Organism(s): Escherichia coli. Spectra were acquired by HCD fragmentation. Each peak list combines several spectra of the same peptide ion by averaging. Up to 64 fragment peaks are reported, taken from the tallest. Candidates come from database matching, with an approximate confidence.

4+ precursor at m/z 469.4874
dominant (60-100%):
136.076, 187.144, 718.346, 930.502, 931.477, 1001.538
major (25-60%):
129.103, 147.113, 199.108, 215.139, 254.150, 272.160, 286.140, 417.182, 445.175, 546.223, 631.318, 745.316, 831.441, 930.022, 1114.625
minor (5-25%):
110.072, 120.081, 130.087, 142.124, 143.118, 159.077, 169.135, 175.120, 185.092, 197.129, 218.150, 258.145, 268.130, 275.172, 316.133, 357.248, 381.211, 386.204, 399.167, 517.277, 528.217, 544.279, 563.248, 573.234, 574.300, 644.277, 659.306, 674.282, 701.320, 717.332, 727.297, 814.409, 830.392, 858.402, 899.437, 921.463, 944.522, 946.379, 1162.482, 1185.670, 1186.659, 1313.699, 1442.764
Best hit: TPSM[+15.9949]EQAIGLLSGGNQQK (0.99)
Chemical formula: C77H131N23O29S
Bond coverage: 14 of 17
From protein: Ribose import ATP-binding protein RbsA (rbsA, P04983)
Location: 386-403
Species: Escherichia coli
Order taken from the database: T1-P2, E5-Q6, N15-Q16
Assigned peaks: 147.113 y1; 275.172 y2; 517.277 y4; 574.300 y5; 631.318 y6; 718.346 y7; 831.441 y8; 944.522 y9; 1001.538 y10; 1114.625 y11; 1185.670 y12; 1442.764 y14; 199.108 b2; 286.140 b3; 129.103 y1-H2O; 130.087 y1-NH3; 386.204 y3-NH3; 701.320 y7-NH3; 814.409 y8-NH3; 268.130 b3-H2O; 258.145 a3; 1186.659 y12+i